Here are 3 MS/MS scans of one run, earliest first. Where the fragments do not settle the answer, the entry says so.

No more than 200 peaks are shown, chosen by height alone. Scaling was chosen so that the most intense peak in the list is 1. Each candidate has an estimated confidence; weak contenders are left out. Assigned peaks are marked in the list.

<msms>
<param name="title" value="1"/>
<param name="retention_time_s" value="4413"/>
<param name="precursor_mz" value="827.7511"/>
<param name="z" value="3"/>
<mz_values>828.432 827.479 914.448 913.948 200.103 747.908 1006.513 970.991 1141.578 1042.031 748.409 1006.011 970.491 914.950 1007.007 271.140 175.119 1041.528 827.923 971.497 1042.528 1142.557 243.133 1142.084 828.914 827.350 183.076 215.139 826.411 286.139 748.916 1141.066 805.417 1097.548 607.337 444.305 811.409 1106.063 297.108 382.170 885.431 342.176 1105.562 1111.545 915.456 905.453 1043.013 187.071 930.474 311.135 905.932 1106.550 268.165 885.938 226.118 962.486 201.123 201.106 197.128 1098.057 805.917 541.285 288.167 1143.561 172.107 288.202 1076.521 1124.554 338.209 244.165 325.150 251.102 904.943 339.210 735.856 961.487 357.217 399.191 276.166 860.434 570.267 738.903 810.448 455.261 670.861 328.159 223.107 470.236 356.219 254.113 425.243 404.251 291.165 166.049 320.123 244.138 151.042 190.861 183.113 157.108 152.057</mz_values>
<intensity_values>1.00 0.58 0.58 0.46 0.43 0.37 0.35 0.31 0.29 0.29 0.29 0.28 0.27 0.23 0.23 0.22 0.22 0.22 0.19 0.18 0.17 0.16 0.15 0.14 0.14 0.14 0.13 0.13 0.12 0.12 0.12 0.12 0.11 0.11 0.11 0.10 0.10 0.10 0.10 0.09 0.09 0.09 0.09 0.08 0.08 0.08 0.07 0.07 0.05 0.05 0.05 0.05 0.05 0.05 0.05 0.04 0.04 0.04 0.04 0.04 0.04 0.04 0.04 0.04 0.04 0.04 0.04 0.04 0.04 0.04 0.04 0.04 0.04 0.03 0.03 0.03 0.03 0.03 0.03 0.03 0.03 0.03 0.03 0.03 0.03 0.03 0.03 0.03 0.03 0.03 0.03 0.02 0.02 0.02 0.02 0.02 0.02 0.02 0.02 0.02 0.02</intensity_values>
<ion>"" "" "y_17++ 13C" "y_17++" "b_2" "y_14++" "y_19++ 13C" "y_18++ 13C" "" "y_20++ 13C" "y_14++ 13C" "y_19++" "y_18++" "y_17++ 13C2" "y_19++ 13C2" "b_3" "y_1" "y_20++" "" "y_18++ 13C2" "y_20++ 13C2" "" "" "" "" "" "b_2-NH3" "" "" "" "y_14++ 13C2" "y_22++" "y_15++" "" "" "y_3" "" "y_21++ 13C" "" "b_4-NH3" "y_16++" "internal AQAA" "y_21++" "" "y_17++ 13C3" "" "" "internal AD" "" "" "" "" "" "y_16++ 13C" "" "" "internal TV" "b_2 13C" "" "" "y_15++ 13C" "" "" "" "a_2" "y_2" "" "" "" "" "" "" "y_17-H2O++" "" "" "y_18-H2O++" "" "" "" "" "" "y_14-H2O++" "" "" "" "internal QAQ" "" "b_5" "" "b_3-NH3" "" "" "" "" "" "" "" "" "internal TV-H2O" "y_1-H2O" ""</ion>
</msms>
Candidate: AQAQAALGC[Carbamidomethyl]DGGTVVHSVQADRLR with an M+1 precursor [confident, 99%]
PTMs: carbamidomethylation on C9
Cleavages seen: 12 of 23
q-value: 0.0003
Neutral mass: 2480.231 Da (M+1 peak)
Residues the ladder does not order: A1-Q2, G11-D21

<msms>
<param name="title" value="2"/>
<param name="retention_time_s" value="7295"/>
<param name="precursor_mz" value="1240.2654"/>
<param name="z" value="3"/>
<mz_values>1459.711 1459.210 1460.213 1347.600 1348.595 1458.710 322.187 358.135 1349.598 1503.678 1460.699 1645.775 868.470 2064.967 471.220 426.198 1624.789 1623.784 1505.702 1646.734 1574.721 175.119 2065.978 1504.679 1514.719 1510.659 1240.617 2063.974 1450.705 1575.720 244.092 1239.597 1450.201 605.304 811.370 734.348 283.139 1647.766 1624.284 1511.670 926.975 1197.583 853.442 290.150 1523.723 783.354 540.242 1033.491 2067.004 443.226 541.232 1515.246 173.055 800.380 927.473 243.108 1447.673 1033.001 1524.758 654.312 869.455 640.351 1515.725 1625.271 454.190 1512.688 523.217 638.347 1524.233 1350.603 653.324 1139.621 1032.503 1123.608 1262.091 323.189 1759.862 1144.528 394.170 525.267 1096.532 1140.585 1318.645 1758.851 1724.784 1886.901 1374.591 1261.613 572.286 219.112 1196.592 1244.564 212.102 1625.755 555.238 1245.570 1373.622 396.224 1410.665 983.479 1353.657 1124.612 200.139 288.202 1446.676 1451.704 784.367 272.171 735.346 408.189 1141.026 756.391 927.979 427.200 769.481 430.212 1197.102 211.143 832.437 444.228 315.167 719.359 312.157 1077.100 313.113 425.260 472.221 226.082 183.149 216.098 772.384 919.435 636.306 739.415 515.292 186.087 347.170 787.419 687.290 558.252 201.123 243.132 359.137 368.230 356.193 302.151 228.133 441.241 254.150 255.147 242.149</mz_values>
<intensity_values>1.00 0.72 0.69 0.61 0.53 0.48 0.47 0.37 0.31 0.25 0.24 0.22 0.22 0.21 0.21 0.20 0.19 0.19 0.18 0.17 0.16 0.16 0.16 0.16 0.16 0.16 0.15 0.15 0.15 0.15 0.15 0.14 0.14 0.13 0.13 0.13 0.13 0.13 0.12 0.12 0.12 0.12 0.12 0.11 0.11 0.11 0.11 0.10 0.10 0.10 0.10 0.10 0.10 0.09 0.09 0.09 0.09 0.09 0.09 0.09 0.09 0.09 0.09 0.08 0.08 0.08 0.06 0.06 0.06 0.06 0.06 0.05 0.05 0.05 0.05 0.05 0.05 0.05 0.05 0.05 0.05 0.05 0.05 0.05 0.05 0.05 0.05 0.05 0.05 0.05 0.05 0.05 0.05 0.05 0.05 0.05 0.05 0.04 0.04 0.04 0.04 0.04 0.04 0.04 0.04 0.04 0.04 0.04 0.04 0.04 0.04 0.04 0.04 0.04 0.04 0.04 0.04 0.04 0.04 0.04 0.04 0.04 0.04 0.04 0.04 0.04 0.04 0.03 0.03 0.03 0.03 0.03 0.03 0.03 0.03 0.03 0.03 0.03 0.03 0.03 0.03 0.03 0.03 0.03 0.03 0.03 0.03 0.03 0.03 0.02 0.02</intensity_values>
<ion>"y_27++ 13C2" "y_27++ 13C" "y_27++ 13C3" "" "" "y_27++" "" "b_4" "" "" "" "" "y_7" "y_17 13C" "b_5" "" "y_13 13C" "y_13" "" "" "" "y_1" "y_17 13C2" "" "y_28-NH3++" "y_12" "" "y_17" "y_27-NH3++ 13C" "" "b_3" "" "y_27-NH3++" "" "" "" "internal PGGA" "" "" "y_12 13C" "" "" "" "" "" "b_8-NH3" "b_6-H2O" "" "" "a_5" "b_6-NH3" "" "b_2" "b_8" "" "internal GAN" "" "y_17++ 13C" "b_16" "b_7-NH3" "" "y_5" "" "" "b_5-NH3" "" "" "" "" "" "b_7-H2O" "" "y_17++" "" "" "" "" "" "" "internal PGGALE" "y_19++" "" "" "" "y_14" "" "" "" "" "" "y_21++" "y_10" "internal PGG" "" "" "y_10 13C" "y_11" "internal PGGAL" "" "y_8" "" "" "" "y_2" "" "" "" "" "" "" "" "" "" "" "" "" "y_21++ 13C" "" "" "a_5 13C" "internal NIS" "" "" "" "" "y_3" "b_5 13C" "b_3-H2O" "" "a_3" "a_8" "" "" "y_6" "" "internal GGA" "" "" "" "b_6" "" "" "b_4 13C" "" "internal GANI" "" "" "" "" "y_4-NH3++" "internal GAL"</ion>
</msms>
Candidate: DGANISLEPGGALELSGAPLETIHETC[Carbamidomethyl]DEVNTHLR with an M+3 precursor [confident, 99%]
PTMs: carbamidomethylation on C27
Cleavages seen: 21 of 34
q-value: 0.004
Neutral mass: 3717.774 Da (M+3 peak)
Residues the ladder does not order: D1-G2, L7-E8, P9-E14, L15-S16, G17-A18, P19-E21, T26-C27, N31-T32

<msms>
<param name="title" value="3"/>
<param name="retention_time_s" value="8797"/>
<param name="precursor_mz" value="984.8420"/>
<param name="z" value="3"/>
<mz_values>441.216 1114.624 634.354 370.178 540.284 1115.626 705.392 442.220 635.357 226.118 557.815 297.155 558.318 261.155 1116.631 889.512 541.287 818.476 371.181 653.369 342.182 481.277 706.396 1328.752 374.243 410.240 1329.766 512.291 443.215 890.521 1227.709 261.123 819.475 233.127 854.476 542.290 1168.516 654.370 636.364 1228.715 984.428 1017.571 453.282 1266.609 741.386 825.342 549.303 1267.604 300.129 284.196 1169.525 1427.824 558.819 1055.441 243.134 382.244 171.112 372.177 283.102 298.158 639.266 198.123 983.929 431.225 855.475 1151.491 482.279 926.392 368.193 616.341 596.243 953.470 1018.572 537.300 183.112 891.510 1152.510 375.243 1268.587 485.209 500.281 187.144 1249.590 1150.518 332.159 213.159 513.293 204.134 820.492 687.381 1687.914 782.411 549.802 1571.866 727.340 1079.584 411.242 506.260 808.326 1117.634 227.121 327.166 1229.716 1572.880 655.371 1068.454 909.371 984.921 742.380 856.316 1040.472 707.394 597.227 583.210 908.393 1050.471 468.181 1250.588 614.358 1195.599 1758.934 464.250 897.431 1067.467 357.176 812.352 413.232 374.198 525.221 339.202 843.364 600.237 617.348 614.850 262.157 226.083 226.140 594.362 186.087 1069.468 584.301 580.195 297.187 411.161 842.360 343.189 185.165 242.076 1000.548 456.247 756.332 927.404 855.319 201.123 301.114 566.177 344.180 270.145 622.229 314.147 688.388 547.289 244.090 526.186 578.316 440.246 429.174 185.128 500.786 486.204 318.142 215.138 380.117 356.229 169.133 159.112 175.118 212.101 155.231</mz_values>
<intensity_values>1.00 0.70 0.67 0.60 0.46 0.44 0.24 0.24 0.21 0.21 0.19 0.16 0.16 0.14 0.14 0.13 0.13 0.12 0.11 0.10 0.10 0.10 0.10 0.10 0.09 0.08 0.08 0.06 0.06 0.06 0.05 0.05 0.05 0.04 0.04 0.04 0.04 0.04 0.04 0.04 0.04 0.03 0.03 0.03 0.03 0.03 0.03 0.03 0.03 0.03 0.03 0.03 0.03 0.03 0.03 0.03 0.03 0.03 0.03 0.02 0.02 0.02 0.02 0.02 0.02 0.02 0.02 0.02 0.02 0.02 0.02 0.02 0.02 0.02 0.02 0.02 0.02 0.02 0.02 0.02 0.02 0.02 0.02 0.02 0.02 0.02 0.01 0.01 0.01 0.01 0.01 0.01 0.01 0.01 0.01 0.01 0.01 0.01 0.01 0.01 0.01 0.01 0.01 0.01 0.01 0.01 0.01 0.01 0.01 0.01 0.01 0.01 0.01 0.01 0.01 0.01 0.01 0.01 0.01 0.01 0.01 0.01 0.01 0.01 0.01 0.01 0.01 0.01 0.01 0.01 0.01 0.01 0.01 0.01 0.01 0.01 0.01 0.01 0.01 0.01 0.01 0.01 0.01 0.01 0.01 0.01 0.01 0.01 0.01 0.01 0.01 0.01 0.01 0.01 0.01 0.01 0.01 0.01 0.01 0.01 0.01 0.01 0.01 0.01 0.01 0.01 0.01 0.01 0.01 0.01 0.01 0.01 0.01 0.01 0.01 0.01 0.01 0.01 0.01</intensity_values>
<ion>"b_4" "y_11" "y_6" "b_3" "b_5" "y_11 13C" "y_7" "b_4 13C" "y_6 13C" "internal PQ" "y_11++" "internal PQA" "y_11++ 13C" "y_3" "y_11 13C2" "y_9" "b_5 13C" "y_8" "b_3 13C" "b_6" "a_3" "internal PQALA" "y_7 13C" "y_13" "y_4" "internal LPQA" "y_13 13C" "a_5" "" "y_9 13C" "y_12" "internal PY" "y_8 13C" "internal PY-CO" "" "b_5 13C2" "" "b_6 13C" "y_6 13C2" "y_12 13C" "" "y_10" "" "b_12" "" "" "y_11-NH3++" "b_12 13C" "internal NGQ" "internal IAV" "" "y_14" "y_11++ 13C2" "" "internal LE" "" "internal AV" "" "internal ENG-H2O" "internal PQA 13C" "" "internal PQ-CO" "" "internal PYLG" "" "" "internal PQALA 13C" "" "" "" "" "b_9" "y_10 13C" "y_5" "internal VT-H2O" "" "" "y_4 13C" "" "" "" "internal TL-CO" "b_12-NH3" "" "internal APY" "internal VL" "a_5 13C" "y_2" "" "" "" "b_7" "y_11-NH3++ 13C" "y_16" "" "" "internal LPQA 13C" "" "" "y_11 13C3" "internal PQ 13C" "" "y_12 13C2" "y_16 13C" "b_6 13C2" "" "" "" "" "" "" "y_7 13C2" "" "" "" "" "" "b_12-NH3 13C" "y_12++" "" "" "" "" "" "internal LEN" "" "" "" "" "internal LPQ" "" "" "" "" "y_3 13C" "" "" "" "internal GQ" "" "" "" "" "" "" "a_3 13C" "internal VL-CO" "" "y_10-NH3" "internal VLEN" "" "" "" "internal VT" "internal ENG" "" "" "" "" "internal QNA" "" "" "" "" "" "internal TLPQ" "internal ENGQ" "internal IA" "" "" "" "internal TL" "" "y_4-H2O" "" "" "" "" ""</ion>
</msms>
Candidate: C[Pyro-carbamidomethyl]LIAVLENGQNADGSVTLPQALAPYLGGK [likely, 70%]
Neutral mass: 2951.504 Da

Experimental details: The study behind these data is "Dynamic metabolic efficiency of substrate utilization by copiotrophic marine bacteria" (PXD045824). The study's record names Alteromonas macleodii and Ruegeria pomeroyi DSS-3. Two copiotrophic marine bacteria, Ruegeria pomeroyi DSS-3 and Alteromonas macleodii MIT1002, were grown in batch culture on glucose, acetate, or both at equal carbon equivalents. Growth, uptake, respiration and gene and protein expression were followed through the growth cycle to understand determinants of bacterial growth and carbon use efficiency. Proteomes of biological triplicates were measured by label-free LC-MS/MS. Sample conditions: strain: DSS-3; material: cells; medium: acetate. The digestion used trypsin. The instrument was Orbitrap Fusion.